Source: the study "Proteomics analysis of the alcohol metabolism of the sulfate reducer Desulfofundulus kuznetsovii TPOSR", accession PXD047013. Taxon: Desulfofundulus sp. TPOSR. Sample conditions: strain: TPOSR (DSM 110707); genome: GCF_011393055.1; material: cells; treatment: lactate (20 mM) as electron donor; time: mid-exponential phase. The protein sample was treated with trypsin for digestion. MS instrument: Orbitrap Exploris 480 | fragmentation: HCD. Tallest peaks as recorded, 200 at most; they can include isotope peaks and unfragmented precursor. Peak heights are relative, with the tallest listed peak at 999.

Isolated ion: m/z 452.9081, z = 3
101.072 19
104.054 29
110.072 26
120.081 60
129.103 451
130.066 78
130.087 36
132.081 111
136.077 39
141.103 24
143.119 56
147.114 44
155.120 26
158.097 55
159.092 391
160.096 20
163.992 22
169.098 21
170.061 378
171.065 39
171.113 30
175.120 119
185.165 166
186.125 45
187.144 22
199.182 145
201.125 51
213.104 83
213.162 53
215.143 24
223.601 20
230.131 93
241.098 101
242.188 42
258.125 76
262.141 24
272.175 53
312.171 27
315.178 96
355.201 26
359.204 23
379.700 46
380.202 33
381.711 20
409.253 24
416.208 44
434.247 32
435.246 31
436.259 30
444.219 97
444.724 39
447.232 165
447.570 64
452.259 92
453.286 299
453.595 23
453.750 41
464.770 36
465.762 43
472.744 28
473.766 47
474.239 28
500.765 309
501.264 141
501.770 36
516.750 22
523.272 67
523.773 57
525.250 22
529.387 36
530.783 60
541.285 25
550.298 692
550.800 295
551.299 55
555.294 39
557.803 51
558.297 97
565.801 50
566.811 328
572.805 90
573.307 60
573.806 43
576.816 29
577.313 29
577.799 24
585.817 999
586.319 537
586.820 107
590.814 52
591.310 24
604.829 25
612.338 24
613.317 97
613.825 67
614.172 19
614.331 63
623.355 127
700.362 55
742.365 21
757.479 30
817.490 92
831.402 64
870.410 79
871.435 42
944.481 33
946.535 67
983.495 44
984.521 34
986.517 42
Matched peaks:
- y(1), 175.120
- y(2), 272.175
- y(3), 359.204
- y(5) 2+, 315.178
- y(6) 2+, 379.700
- y(7) 2+, 444.219
- y(8) 2+, 500.765
- y(9) 2+, 550.298
- y(10) 2+, 585.817
- b(2), 258.125
- y(7)-NH3, 870.410
- y(8)-NH3, 983.495
- y(9)-H2O 2+, 541.285
- y(10)-H2O 2+, 576.816
- a(2), 230.131
- parent-NH3 3+, 447.232
- AV-CO internal, 143.119
- AV internal, 171.113
- VI-CO internal, 185.165
- VI internal, 213.162
- imm(W), 159.092
- imm(W) isotope, 160.096
- y(6) 2+ isotope, 380.202
- y(7) 2+ isotope, 444.724
- parent-NH3 3+ isotope, 447.570
- y(8) 2+ isotope, 501.264
- y(8) 2+ 2nd isotope, 501.770
- y(9) 2+ isotope, 550.800
- y(9) 2+ 2nd isotope, 551.299
- y(10)-H2O 2+ isotope, 577.313
- y(10) 2+ isotope, 586.319
- y(10) 2+ 2nd isotope, 586.820
Top hit: WAVIEENRSPR
Posterior probability: 0.99
Modified residues: none; Calculated monoisotopic mass: 1355.6946 Da; Mass error: +5.8 ppm; Share of listed intensity explained: 50%; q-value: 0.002; Measured neutral mass: 1355.702 Da